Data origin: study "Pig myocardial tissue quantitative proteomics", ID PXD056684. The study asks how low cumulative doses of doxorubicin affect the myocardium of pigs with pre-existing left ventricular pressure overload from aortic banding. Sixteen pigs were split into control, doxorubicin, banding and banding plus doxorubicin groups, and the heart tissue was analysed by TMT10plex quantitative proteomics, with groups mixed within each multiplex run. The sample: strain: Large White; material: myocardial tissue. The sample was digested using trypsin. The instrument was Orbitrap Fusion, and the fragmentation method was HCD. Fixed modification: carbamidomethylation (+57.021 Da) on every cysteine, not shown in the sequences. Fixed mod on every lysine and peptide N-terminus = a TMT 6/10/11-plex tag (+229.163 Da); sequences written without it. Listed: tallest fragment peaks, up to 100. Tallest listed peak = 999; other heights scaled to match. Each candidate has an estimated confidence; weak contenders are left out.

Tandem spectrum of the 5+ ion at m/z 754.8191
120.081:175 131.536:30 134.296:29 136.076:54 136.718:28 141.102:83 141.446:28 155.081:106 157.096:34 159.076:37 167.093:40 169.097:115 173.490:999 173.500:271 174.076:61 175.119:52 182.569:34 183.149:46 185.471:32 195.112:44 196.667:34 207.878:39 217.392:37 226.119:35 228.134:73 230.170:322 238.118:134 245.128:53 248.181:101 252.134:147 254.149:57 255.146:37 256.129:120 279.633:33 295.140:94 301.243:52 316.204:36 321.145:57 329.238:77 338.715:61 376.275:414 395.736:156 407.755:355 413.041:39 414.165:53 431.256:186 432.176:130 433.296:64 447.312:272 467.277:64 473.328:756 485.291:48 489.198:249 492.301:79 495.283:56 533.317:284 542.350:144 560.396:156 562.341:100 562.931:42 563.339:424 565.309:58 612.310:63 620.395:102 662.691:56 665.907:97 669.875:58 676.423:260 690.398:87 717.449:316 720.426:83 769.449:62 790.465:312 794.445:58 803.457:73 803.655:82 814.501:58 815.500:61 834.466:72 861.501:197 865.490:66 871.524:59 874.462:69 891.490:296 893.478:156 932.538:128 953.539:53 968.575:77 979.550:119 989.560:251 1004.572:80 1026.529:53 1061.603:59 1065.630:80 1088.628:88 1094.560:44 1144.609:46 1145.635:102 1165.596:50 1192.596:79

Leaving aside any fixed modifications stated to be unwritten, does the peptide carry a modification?
No, there is none to report.

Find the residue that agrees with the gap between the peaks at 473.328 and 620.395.
Observed 147.067, residue mass 147.068, matched to phenylalanine (F).

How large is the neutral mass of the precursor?
Computed: 3769.059 Da. Method: (m/z − 1.00728) × 5.

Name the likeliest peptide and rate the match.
{"VYAINAAGVGPASLPSDPATARDPIAPPGPPFPK": "very high, 99%"}

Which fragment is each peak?
  120.081 immonium F
  136.076 immonium Y
  226.119 internal GPA
  228.134 internal AGV
  230.170 whole tag
  238.118 internal PAS-H2O
  252.134 internal PPG
  254.149 internal VGP
  256.129 internal PAS
  301.243 a1
  329.238 b1
  376.275 y1
  407.755 y5++
  473.328 y2
  492.301 b2
  533.317 y8++
  563.339 b3
  612.310 internal PATARD
  620.395 y3
  676.423 b4
  717.449 y4
  790.465 b5
  814.501 y5
  861.501 b6
  871.524 y6
  932.538 b7
  968.575 y7
  979.550 y17++
  989.560 b8
  1065.630 y8
  1088.628 b9
Apparently also in the isolation window: VNVPEEELDAMLQEGK, 3+, precursor 753.74. Ions: y2 433.296, b3 542.350, y3 562.341, y4 690.398, b7 1026.529